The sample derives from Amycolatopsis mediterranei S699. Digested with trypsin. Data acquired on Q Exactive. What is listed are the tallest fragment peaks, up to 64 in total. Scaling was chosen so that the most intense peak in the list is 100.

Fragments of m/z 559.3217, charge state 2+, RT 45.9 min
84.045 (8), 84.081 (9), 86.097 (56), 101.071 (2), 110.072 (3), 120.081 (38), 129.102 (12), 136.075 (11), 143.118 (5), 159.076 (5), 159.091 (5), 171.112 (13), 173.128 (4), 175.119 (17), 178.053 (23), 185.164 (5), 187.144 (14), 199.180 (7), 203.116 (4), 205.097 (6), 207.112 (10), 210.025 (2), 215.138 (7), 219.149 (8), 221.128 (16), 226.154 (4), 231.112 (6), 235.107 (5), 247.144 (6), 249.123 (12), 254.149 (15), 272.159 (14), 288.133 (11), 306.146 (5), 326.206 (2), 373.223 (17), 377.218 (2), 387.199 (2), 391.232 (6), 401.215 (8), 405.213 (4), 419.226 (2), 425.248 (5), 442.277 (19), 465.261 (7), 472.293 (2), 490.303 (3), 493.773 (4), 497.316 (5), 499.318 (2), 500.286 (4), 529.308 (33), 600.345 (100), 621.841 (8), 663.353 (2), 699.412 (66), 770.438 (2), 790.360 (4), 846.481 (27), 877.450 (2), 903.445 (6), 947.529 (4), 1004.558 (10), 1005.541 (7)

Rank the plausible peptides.
LGTFVASPVAR (0.99)

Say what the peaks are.
| m/z | ion |
|---|---|
| 600.345 | y6 |
| 699.412 | y7 |
| 86.097 | imm(L/I) |
| 120.081 | imm(F) |
| 529.308 | y5 |
| 846.481 | y8 |
| 442.277 | y4 |
| 175.119 | y1 |
| 221.128 | internal TF-CO |
| 254.149 | b3-H2O |
| 272.159 | b3 |
| 171.112 | b2 |
| 249.123 | internal TF |
| 288.133 | internal GTF-H2O |
| 1004.558 | y10 |
| 401.215 | b4-H2O |
| 219.149 | internal FV-CO |
| 465.261 | y9-H2O^2 |
| 391.232 | a4 |
| 231.112 | internal TF-H2O |
| 247.144 | internal FV |
| 143.118 | a2 |
| 306.146 | internal GTF |
| 159.076 | internal GT |
| 425.248 | y4-NH3 |
| 500.286 | b5-H2O |
| 405.213 | internal GTFV |
| 947.529 | y9 |
| 493.773 | y10-H2O^2 |
| 419.226 | b4 |

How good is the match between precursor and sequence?
Against the calculated m/z of 559.3218, the error is -0.3 ppm.

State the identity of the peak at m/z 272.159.
m/z 272.159 = b3; the first 3 residues (LGT), charge 1+.

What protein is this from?
Luciferase family protein (RAM_01125, A0A9R0NQE7), residues 66 to 76.

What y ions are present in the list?
y1, y4, y5, y6, y7, y8, y9 and y10.